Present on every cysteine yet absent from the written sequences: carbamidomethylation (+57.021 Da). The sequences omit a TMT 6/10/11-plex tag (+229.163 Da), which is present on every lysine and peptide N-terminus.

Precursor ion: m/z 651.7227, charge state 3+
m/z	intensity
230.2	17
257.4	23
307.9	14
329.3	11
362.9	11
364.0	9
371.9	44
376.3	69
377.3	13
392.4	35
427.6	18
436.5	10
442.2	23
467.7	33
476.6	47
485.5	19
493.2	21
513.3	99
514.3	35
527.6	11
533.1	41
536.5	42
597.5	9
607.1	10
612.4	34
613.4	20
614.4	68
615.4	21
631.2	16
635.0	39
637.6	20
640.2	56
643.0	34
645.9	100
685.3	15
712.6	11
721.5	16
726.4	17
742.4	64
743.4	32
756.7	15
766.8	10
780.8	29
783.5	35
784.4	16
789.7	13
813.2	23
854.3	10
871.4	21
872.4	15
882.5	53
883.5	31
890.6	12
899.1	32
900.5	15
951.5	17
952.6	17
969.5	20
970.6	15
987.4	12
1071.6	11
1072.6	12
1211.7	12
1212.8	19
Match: VLAVNGVSLEGATHK
Estimated confidence: confident, 99%
Modified residues: only the fixed ones | Elemental formula: C81[13C]8H151N21[15N]2O25 | Calculated mass: 1952.1461 Da | Error: +0.1 ppm | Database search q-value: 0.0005
What each peak is: [(376.3, "y1+"), (614.4, "y3+"), (685.3, "y4+"), (742.4, "y5+"), (371.9, "y5++"), (871.4, "y6+"), (436.5, "y6++"), (493.2, "y7++"), (1071.6, "y8+"), (536.5, "y8++"), (756.7, "y13++"), (813.2, "y14++"), (329.3, "b1+"), (612.4, "b4+"), (726.4, "b5+"), (783.5, "b6+"), (882.5, "b7+"), (969.5, "b8+"), (485.5, "b8++"), (1211.7, "b10+"), (635.0, "b11++"), (789.7, "b14++"), (952.6, "b8-NH3+"), (533.1, "b9-H2O++"), (597.5, "b10-H2O++"), (257.4, "y2++ or b3++"), (513.3, "y2+ or b3+"), (645.9, "precursor-H2O+++"), (377.3, "y1+ M+1"), (615.4, "y3+ M+1"), (743.4, "y5+ M+1"), (784.4, "b6+ M+1"), (872.4, "y6+ M+1"), (883.5, "b7+ M+1"), (970.6, "b8+ M+1")]

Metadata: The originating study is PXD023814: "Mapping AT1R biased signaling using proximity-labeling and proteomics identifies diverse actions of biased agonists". Sample species: Homo sapiens. Protease: trypsin. Fragmented by CID. Expect fragment mass errors of up to 0.5 m/z.